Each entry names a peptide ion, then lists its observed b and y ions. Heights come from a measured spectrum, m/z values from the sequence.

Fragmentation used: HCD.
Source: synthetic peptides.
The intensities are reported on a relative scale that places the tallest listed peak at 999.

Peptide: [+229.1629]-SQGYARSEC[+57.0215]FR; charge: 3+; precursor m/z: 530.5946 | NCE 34
175.119, 599 (y1+)
241.613, 10 (y3++)
317.202, 100 (b1+)
322.187, 120 (y2+)
349.650, 40 (y5++)
427.701, 40 (y6++)
445.261, 150 (b2+)
446.746, 450 (b6++)
463.219, 80 (y7++)
482.218, 420 (y3+)
490.262, 100 (b7++)
502.282, 969 (b3+)
544.751, 30 (y8++)
554.783, 999 (b8++)
573.261, 120 (y9++)
611.261, 180 (y4+)
634.798, 829 (b9++)
637.291, 100 (y10++)
665.346, 509 (b4+)
698.293, 589 (y5+)
708.332, 559 (b10++)
736.383, 130 (b5+)

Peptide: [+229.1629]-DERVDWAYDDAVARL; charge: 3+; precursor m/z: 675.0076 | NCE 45
132.102, 20 (y1+)
288.203, 50 (y2+)
315.674, 430 (b3++)
345.197, 589 (b1+)
359.240, 60 (y3+)
365.208, 20 (b4++)
422.722, 999 (b5++)
458.309, 40 (y4+)
474.240, 210 (b2+)
515.761, 90 (b6++)
529.346, 400 (y5+)
551.280, 170 (b7++)
630.341, 20 (b3+)
632.812, 60 (b8++)
644.373, 180 (y6+)
690.325, 200 (b9++)
747.839, 460 (b10++)
759.400, 90 (y7+)
783.357, 100 (b11++)
844.436, 90 (b5+)
922.463, 50 (y8+)
993.500, 60 (y9+)
1179.579, 50 (y10+)
1494.670, 20 (b10+)

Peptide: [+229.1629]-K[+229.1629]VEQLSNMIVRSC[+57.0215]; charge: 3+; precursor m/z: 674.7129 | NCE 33
179.048, 200 (y1+)
266.081, 210 (y2+)
294.218, 260 (b1++)
343.752, 210 (b2++)
408.273, 919 (b3++)
422.182, 130 (y3+)
472.302, 999 (b4++)
521.250, 200 (y4+)
528.845, 619 (b5++)
572.361, 390 (b6++)
587.428, 60 (b1+)
629.382, 779 (b7++)
634.334, 210 (y5+)
694.902, 519 (b8++)
751.444, 220 (b9++)
765.375, 120 (y6+)
800.978, 80 (b10++)
815.539, 40 (b3+)
879.418, 150 (y7+)
943.598, 40 (b4+)
966.450, 290 (y8+)
1079.534, 100 (y9+)
1143.714, 10 (b6+)
1207.592, 90 (y10+)
1336.635, 40 (y11+)
1435.703, 20 (y12+)

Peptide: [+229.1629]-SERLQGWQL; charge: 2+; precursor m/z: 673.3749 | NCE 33
132.102, 37 (y1+)
260.160, 185 (y2+)
317.202, 62 (b1+)
358.219, 37 (b4++)
422.248, 173 (b5++)
446.245, 111 (b2+)
450.756, 99 (y7++)
503.261, 12 (y4+)
543.798, 345 (b7++)
602.346, 62 (b3+)
607.828, 999 (b8++)
631.320, 37 (y5+)
715.430, 37 (b4+)
843.489, 49 (b5+)
900.505, 99 (y7+)
1029.548, 37 (y8+)
1086.589, 111 (b7+)

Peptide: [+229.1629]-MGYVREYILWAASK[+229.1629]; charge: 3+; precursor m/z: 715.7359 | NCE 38
361.211, 140 (b1+)
376.276, 529 (y1+)
396.234, 40 (y5++)
418.232, 60 (b2+)
418.736, 160 (b5++)
463.308, 629 (y2+)
483.257, 170 (b6++)
534.345, 909 (y3+)
564.789, 300 (b7++)
581.295, 170 (b3+)
605.382, 999 (y4+)
621.331, 440 (b8++)
677.873, 569 (b9++)
680.364, 140 (b4+)
733.422, 50 (y10++)
770.913, 390 (b10++)
782.956, 50 (y11++)
791.461, 619 (y5+)
806.431, 400 (b11++)
841.950, 180 (b12++)
864.488, 70 (y12++)
885.466, 50 (b13++)
892.998, 190 (y13++)
904.545, 280 (y6+)
1017.629, 60 (y7+)
1128.571, 60 (b7+)
1241.655, 70 (b8+)
1354.739, 80 (b9+)

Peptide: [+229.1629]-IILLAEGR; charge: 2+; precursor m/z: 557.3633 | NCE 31
175.119, 220 (y1+)
232.140, 999 (y2+)
343.254, 500 (b1+)
432.220, 70 (y4+)
456.338, 310 (b2+)
545.304, 120 (y5+)
569.422, 370 (b3+)
658.388, 250 (y6+)
682.506, 490 (b4+)
753.544, 450 (b5+)
771.472, 609 (y7+)
882.586, 769 (b6+)
939.608, 120 (b7+)

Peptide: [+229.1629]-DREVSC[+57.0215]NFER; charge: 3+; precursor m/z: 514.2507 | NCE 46
175.119, 999 (y1+)
226.119, 50 (y3++)
251.153, 240 (b2++)
304.162, 120 (y2+)
315.674, 150 (b3++)
345.197, 270 (b1+)
365.208, 70 (b4++)
408.724, 150 (b5++)
451.230, 160 (y3+)
488.740, 180 (b6++)
501.298, 30 (b2+)
545.761, 320 (b7++)
565.273, 200 (y4+)
598.777, 70 (y9++)
619.295, 10 (b8++)
630.341, 30 (b3+)
683.817, 30 (b9++)
725.304, 160 (y5+)
812.336, 310 (y6+)
816.441, 20 (b5+)
911.404, 110 (y7+)
976.472, 20 (b6+)
1040.447, 70 (y8+)
1090.515, 50 (b7+)

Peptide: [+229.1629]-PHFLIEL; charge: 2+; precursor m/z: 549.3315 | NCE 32
132.102, 50 (y1+)
261.145, 50 (y2+)
362.721, 999 (b4++)
374.229, 30 (y3+)
419.263, 270 (b5++)
464.282, 290 (b2+)
483.784, 230 (b6++)
611.350, 370 (b3+)
724.434, 529 (b4+)
837.518, 190 (b5+)
966.561, 40 (b6+)

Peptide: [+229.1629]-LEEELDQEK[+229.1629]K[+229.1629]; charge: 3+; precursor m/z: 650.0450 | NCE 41
343.254, 500 (b1+)
367.270, 260 (y2++)
376.276, 669 (y1+)
472.297, 619 (b2+)
495.821, 749 (y4++)
553.335, 120 (y5++)
601.339, 490 (b3+)
609.877, 70 (y6++)
674.398, 70 (y7++)
730.382, 729 (b4+)
733.534, 160 (y2+)
803.440, 250 (y9++)
843.466, 290 (b5+)
862.576, 110 (y3+)
958.493, 999 (b6+)
990.635, 130 (y4+)
1086.552, 160 (b7+)
1105.662, 140 (y5+)
1215.594, 200 (b8+)
1218.746, 80 (y6+)

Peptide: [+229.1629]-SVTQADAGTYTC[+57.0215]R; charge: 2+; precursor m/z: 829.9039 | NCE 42
175.119, 450 (y1+)
317.202, 879 (b1+)
335.150, 140 (y2+)
416.271, 410 (b2+)
436.197, 90 (y3+)
517.318, 320 (b3+)
599.261, 90 (y4+)
645.377, 320 (b4+)
700.308, 40 (y5+)
716.414, 140 (b5+)
757.330, 110 (y6+)
828.367, 999 (y7+)
831.441, 500 (b6+)
902.478, 110 (b7+)
943.394, 90 (y8+)
959.500, 140 (b8+)
1014.431, 100 (y9+)
1060.547, 70 (b9+)
1142.490, 50 (y10+)
1223.611, 10 (b10+)
1243.537, 110 (y11+)
1342.606, 50 (y12+)

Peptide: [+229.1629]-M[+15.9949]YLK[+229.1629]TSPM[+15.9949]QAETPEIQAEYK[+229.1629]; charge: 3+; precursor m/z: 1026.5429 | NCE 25
376.276, 170 (y1+)
539.339, 160 (y2+)
599.849, 100 (b6++)
603.832, 180 (y8++)
654.356, 100 (y9++)
668.382, 80 (y3+)
739.419, 170 (y4+)
785.922, 170 (b9++)
821.441, 210 (b10++)
867.477, 210 (y5+)
885.962, 390 (b11++)
936.486, 999 (b12++)
940.469, 180 (y14++)
980.561, 120 (y6+)
1049.534, 180 (b14++)
1106.076, 320 (b15++)
1170.105, 170 (b16++)
1198.691, 80 (b6+)
1205.624, 120 (b17++)
1206.657, 699 (y8+)
1270.145, 110 (b18++)
1307.704, 240 (y9+)
1351.677, 100 (b19++)

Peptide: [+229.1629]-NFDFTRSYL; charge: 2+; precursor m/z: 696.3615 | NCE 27
132.102, 20 (y1+)
295.165, 80 (y2+)
344.213, 170 (b1+)
382.197, 20 (y3+)
491.282, 90 (b2+)
505.766, 360 (b6++)
549.282, 150 (b7++)
606.308, 999 (b3+)
630.814, 340 (b8++)
639.346, 70 (y5+)
753.377, 100 (b4+)
786.414, 809 (y6+)
854.425, 80 (b5+)
901.441, 60 (y7+)
1048.510, 40 (y8+)